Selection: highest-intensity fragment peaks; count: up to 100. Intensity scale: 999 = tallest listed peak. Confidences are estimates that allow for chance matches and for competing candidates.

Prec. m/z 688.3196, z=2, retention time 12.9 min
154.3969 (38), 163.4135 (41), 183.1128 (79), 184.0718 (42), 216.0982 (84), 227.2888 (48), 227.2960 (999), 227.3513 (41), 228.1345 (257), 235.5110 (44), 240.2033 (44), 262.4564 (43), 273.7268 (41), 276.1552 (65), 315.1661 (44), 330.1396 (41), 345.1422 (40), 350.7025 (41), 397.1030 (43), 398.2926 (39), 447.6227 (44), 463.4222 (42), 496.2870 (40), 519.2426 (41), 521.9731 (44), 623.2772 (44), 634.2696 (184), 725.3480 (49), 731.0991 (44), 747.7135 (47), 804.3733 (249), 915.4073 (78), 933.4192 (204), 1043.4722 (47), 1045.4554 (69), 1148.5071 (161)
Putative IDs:
1) LNSQEGIDNEEK (99%)
Calculated monoisotopic mass: 1374.6263 Da; Matched intensity: 44%; Bonds covered: 7 of 11; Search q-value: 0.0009; Organism: Homo sapiens; Precursor neutral mass: 1374.625 Da; Specificity: one end was not made by the enzyme
Fragment assignments: {"216.0982": "internal SQ", "228.1345": "b2+", "276.1552": "y2+", "315.1661": "b3+", "330.1396": "internal NSQ", "345.1422": "internal SQE", "519.2426": "y4+", "634.2696": "y5+", "725.3480": "b7-NH3+", "804.3733": "y7+", "915.4073": "y8-H2O+", "933.4192": "y8+", "1043.4722": "y9-H2O+", "1148.5071": "y10+"}

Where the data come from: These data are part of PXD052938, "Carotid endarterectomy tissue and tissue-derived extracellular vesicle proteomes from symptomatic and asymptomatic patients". Material from Homo sapiens was analysed. The proteins underwent trypsin digestion. Spectra were recorded on Orbitrap Exploris 480 using HCD fragmentation.